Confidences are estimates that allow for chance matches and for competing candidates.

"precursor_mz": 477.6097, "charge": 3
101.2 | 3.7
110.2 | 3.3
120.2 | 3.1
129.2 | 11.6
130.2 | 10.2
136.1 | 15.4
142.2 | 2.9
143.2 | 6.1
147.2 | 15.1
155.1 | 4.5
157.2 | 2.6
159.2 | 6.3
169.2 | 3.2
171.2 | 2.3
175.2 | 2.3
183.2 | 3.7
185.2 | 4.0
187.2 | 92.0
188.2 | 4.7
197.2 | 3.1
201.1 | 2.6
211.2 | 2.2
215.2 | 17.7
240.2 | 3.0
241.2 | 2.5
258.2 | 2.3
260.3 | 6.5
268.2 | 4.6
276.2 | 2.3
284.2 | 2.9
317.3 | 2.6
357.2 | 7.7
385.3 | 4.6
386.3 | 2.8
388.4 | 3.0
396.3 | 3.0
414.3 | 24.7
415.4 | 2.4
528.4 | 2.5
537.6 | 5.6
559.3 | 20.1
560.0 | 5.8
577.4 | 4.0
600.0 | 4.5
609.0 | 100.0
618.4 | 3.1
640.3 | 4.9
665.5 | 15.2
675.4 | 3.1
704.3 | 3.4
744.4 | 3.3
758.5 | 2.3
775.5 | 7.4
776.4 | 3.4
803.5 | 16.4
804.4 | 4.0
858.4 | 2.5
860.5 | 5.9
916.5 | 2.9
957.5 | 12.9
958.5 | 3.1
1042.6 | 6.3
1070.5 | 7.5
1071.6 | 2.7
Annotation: 129.2 [y1-H2O] | 136.1 [Y immonium] | 147.2 [y1] | 159.2 [W immonium] | 187.2 [a2] | 197.2 [b2-H2O] | 215.2 [b2] | 260.3 [y2] | 317.3 [y3] | 396.3 [y4-H2O] | 414.3 [y4] | 559.3 [y9++] | 577.4 [y5] | 609.0 [y10++] | 665.5 [y11++] | 860.5 [y7]
Plausible peptides: {"TLVTRPWYPGLK": 0.99}
Modified residues: none
Formula: C69H107N17O16
Error: -0.6 ppm
Bonds covered: 9 of 11
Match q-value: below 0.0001
From protein: Uncharacterized protein (SPN3US_0199, G5DEU2)
Location: 2-13
Precursor neutral mass: 1429.807 Da
Order taken from the database: T4-R5, P6-W7

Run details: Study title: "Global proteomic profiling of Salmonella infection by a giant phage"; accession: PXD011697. Origin (species): Salmonella phage SPN3US. Protein cleavage by trypsin. Instrument for these spectra: Orbitrap Fusion Lumos. MS2 resolution: low (0.5 m/z tolerance).